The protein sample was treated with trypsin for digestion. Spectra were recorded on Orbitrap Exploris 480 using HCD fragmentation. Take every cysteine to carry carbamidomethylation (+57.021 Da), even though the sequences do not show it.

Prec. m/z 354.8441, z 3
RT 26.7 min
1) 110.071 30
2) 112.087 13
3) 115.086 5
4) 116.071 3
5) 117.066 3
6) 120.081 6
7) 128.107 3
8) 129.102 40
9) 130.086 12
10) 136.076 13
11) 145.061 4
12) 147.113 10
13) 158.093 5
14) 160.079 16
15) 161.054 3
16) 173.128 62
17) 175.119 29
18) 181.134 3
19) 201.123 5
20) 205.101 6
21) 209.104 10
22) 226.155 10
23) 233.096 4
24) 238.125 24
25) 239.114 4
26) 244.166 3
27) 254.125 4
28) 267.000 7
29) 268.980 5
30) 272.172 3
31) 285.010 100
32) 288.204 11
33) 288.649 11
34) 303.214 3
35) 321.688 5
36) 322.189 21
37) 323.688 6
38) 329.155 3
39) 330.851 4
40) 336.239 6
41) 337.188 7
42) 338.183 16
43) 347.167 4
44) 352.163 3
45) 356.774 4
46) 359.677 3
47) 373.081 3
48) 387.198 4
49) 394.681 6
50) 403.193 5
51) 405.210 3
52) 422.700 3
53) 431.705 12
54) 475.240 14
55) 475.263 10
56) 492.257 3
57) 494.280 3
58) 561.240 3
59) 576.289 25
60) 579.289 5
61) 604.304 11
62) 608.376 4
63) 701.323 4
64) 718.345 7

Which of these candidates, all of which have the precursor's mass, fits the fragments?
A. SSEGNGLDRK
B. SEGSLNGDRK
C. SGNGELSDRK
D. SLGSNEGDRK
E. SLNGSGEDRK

The peptide is SLGSNEGDRK (D).

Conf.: 99%
Fragment ions: immonium R-NH3 = 112.087 | y1-H2O = 129.102 | y1-NH3 = 130.086 | y1 = 147.113 | a2 = 173.128 | b2 = 201.123 | y2 = 303.214 | int(GDR) = 329.155 | y6^2 = 359.677 | y7-NH3^2 = 394.681 | y7^2 = 403.193 | y8-H2O^2 = 422.700 | y8^2 = 431.705 | y4 = 475.263 | y5 = 604.304 | y6-NH3 = 701.323 | y6 = 718.345